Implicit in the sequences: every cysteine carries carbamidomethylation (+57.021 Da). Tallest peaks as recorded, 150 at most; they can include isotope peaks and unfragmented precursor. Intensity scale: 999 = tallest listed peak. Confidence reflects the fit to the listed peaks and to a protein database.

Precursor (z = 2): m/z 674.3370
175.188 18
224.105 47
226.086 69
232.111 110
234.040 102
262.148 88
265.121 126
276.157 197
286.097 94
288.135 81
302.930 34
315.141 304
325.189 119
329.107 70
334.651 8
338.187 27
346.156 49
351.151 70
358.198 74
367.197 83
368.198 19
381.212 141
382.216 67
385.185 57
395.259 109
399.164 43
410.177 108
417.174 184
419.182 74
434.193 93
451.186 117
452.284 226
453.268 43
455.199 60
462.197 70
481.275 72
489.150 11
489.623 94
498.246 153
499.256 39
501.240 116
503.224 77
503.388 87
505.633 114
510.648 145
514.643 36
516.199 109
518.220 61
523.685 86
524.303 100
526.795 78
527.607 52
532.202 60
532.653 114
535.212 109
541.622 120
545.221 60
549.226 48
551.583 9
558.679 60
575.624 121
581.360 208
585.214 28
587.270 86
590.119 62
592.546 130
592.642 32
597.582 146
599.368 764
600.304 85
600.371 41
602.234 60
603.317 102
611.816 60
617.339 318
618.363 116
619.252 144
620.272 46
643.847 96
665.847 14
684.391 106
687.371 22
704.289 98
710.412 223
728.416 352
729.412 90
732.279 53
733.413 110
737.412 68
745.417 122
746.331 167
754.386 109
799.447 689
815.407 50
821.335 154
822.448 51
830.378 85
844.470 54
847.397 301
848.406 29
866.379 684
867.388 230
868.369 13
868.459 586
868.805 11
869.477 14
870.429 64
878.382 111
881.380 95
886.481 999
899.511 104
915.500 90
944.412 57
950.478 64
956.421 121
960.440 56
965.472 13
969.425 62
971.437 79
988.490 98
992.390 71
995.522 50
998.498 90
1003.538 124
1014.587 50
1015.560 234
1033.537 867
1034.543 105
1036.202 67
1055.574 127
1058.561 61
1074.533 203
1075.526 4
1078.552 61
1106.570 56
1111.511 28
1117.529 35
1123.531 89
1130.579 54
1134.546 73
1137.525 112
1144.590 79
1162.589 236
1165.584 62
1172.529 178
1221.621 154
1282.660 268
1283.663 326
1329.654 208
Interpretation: ANEFSAEPIIEK
Chance of being right: 0.99
Precursor error: -9.2 ppm | Explained intensity: 32% | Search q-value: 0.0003 | Precursor neutral mass: 1346.659 Da | Order taken from the database: A1-N2, P8-I10, E11-K12
Labelled peaks: y2 276.157 | y5 599.368 | y6 728.416 | y7 799.447 | y8 886.481 | y9 1033.537 | y10 1162.589 | b4 462.197 | b5 549.226 | b6 620.272 | y5-H2O 581.360 | y6-H2O 710.412 | y8-H2O 868.459 | y9-H2O 1015.560 | y10-H2O 1144.590 | b5-NH3 532.202 | b7-NH3 732.279 | internal EPII 453.268 | y5 iso1 600.371 | y9 iso1 1034.543

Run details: Proteins were cut into peptides with trypsin. Spectra were acquired on timsTOF Pro.